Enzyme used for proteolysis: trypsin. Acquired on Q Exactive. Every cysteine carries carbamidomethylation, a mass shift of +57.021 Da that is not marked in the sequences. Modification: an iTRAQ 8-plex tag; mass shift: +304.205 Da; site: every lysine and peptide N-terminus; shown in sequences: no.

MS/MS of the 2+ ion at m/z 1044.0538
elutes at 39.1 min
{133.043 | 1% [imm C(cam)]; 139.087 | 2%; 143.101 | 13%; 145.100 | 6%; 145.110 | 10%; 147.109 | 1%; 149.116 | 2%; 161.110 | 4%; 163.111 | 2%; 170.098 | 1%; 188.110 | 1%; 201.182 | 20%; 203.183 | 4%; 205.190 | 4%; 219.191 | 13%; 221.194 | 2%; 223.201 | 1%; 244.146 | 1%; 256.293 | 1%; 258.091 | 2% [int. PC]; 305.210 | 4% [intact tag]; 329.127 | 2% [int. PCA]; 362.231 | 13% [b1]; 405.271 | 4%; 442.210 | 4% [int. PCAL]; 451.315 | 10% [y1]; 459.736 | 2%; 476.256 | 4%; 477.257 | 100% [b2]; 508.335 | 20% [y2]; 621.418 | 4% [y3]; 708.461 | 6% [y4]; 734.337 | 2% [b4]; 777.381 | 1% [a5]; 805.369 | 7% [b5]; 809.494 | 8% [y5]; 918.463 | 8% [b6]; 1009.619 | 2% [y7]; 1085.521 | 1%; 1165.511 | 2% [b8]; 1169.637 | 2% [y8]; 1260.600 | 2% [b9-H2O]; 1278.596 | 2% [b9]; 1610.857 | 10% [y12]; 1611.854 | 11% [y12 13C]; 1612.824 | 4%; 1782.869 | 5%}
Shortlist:
- GDPCALCSLTSIGK (99%)
PTMs: only the fixed ones
Elemental formula: C74[13C]14H151N23[15N]2O28S2
Calculated mass: 2086.1012 Da
Precursor mass error: -3.9 ppm
Bond coverage: 12 of 13
From protein: Macrophage migration inhibitory factor (MIF, A0A2I6QR47)
Protein positions: 54-67
Organism: Ctenopharyngodon idella
Measured neutral mass: 2086.093 Da
Residues whose order the peaks leave open: P3-C4